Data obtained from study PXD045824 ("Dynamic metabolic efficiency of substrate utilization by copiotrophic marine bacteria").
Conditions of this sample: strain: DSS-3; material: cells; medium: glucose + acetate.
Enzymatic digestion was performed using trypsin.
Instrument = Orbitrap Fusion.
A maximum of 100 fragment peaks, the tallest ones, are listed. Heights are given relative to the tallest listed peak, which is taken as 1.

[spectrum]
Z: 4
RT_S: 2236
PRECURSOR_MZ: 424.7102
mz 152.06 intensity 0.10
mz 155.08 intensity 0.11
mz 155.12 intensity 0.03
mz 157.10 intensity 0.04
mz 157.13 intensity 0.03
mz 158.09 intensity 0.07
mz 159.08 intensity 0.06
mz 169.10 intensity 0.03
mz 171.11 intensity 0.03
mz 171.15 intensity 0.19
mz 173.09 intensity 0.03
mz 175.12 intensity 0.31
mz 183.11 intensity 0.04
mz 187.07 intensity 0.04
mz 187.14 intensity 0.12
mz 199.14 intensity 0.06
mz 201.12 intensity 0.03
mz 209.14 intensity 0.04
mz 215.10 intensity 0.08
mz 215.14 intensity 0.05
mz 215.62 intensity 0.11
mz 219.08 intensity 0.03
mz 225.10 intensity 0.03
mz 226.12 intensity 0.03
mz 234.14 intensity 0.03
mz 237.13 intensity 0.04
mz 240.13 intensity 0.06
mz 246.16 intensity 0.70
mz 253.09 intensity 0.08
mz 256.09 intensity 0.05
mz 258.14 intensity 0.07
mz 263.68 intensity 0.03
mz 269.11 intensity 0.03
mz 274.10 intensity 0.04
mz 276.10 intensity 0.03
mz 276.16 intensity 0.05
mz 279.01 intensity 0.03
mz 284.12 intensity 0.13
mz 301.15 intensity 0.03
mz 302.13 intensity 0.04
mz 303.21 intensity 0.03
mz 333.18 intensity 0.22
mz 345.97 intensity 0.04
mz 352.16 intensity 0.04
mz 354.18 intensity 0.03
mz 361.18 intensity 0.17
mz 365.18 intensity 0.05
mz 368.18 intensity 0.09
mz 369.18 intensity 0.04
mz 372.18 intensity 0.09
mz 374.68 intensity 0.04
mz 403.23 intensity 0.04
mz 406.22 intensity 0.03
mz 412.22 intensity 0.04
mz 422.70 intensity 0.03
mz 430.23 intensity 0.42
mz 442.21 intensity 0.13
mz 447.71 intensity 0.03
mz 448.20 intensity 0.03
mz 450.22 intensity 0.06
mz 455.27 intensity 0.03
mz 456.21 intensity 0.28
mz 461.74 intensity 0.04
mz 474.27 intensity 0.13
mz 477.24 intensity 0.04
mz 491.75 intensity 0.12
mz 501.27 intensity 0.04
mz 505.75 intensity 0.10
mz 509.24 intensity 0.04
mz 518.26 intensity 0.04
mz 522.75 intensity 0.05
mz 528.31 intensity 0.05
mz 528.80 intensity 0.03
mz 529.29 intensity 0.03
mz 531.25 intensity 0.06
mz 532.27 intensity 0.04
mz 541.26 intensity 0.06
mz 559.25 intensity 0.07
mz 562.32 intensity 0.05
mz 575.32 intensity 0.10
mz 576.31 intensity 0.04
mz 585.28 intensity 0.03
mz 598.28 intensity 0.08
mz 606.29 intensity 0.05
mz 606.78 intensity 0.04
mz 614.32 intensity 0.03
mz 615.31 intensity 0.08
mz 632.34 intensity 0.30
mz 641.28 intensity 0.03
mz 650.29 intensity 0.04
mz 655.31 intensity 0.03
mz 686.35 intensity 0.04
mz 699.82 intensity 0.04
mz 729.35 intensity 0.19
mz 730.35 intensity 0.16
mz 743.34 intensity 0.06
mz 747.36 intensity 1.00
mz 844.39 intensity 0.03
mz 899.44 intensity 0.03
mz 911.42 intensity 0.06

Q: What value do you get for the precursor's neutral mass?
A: Taking the proton mass 1.00728 off the m/z and then multiplying by 4 gives 1694.812 Da.

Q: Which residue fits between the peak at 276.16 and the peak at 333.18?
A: Gap: 57.02 | Match: glycine (G) | Residue mass: 57.02

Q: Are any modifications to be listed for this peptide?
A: None.

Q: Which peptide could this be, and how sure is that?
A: YKDHVMHVANAPGEK [high, 99%]

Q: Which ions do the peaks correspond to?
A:
y4^2+ 215.62
int APG 226.12
y2-H2O 258.14
y2 276.16
int PGE 284.12
y3 333.18
int DHV 352.16
b9^3+ 361.18
y4-H2O 412.22
y4 430.23
b7-NH3^2+ 447.71
b7-NH3^2+ isotope 448.20
b7^2+ 456.21
y9^2+ 461.74
y5 501.27
b8^2+ 505.75
y10-H2O^2+ 518.26
b9^2+ 541.26
b10^2+ 598.28
y6 615.31
y7 686.35
b7 911.42

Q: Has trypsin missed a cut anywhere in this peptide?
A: Yes: after K2 (1 in all).

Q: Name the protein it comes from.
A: Branched-chain amino acid ABC transporter, periplasmic substrate-binding protein (SPO1939, Q5LS31, Ruegeria pomeroyi), residues 328 to 342.